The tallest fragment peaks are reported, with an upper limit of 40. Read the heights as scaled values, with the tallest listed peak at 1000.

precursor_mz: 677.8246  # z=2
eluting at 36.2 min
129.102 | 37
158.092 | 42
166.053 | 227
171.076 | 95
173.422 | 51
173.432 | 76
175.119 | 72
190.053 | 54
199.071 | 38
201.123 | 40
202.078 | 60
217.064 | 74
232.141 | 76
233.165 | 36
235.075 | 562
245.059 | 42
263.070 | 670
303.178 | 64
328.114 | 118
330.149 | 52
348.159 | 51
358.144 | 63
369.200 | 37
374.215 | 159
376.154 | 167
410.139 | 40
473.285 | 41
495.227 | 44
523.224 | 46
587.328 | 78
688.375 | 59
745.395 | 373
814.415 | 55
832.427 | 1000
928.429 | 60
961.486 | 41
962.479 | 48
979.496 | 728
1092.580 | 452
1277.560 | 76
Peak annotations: 175.119: y1 +R, 232.141: y2 +G, 303.178: y3 +A, 374.215: y4 +A, 473.285: y5 +V, 587.328: y6 +N, 688.375: y7 +T, 745.395: y8 +G, 832.427: y9 +S, 979.496: y10 +F, 1092.580: y11 +L, 263.070: b2 +N[+0.9840]M[+15.9949], 376.154: b3 +L, 523.224: b4 +F, 158.092: y1-NH3, 814.415: y9-H2O, 961.486: y10-H2O, 199.071: b2-CH4SO, 245.059: b2-H2O, 358.144: b3-H2O, 235.075: a2, 348.159: a3, 495.227: a4
Proposed peptide: N[+0.9840]M[+15.9949]LFSGTNVAAGR, 99%
Modified residues: deamidation on N1 and oxidation on M2
Elemental formula: C56H91N17O20S
Calculated monoisotopic mass: 1353.6347 Da
Backbone bonds with an ion: 11 of 12
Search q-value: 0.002
Source protein: Calcium-transporting ATPase (atp2a1l, A0A1S3NFL1)
Position in protein: 206-218
Protein's organism: Salmo salar
Measured neutral mass: 1353.635 Da
Residues the ladder does not order: N1-M2

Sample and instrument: The protease here was trypsin. Acquisition: HCD on Orbitrap Fusion.